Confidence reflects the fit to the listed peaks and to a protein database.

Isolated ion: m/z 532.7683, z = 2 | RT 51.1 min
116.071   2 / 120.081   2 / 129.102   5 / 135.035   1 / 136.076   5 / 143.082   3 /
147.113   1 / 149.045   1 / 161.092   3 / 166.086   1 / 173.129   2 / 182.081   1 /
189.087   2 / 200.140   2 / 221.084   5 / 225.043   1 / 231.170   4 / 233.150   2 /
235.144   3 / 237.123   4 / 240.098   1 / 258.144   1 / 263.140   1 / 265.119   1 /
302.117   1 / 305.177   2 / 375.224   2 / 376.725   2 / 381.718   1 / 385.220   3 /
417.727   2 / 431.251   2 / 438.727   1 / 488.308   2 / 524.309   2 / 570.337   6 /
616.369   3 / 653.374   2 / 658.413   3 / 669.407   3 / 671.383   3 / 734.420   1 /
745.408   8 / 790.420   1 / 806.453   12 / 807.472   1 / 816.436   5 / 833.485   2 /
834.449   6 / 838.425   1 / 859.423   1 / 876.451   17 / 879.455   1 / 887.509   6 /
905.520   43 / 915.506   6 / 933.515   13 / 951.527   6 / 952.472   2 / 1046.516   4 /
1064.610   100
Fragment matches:
| m/z | ion |
|---|---|
| 147.113 | y1+ |
| 375.224 | y3+ |
| 488.308 | y4+ |
| 616.369 | y5+ |
| 745.408 | y6+ |
| 876.451 | y7+ |
| 438.727 | y7++ |
| 189.087 | b2+ |
| 129.102 | y1-H2O+ |
| 258.144 | y2-H2O+ |
| 859.423 | y7-NH3+ |
| 302.117 | b3-H2O+ |
| 161.092 | a2+ |
Proposed peptide: STMEQLVEK (probable)
Modifications: none | Theoretical neutral mass: 1063.5220 Da | Share of listed intensity explained: 14% | Bond coverage: 6 of 8 | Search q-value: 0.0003 | Protein: Myotubularin-related protein 13 (SBF2, Q86WG5) | Location: 1104-1112 | Organism: Homo sapiens | Observed mass: 1063.522 Da

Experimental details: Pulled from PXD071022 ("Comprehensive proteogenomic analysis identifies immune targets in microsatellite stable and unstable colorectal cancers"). In terms of species, the sample is from Homo sapiens. Sample details: material: primary tumor tissue (colon); clinical group: gastrointestinal stromal tumor; extract: HLA class I peptides (W6/32 immunoprecipitation). The experiment did not involve protease digestion of the sample. Data were collected on Orbitrap Ascend.